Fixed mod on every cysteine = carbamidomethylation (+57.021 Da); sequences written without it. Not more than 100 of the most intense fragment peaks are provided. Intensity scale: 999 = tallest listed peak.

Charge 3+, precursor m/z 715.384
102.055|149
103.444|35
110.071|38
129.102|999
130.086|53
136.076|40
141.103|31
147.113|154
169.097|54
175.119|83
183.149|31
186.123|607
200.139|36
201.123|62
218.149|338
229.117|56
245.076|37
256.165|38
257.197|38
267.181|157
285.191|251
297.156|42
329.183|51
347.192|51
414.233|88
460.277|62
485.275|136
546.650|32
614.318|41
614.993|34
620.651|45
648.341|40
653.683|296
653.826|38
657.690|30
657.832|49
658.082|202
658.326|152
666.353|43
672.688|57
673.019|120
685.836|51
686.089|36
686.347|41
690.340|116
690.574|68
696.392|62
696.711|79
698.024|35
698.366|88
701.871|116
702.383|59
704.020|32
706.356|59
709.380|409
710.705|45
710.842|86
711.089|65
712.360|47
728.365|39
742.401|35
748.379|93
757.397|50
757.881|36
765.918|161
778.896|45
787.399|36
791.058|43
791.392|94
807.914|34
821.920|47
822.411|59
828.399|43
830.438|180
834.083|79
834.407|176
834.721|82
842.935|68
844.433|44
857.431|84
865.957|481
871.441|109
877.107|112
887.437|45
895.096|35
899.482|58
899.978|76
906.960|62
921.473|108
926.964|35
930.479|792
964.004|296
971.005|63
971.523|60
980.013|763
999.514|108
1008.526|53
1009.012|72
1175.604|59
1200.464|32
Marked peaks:
- y1, 147.113
- y2, 218.149
- y3, 347.192
- y4, 460.277
- y10, 1175.604
- y11 2+, 666.353
- y12 2+, 701.871
- y13 2+, 765.918
- y14 2+, 830.438
- y15 2+, 865.957
- y16 2+, 930.479
- y16 3+, 620.651
- y17 2+, 980.013
- b2, 186.123
- b3, 285.191
- b4, 414.233
- b5, 485.275
- b6, 614.318
- b7, 742.401
- b13 2+, 728.365
- b14 2+, 778.896
- b15 2+, 842.935
- b16 2+, 899.482
- b17 2+, 964.004
- b18 2+, 999.514
- y1-H2O, 129.102
- y1-NH3, 130.086
- y2-H2O, 200.139
- y2-NH3, 201.123
- y3-H2O, 329.183
- y13-NH3 2+, 757.397
- y14-NH3 2+, 821.920
- y16-H2O 2+, 921.473
- y17-H2O 2+, 971.005
- b2-NH3, 169.097
- b3-H2O, 267.181
- a3, 257.197
- p-H2O 3+, 709.380
- internal VE, 229.117
- imm E, 102.055
- b16 2+ iso1, 899.978
Candidate: GKVEAEKARPMEETKLEAK, probability 99%
Mods: none | Molecular formula: C91H158N26O31S | Theoretical neutral mass: 2143.1307 Da | Explained intensity: 65% | Bond coverage: 14 of 18 | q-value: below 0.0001 | Stretches of unproven order: G1-K2, P10-E13

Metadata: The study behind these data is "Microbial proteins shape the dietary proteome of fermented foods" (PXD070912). The sample: material: tempeh; extract: SDS lysate, S-Trap tryptic peptides. For digestion, trypsin was used. For these measurements the instrument was Orbitrap Exploris 480 and fragmentation was done by HCD.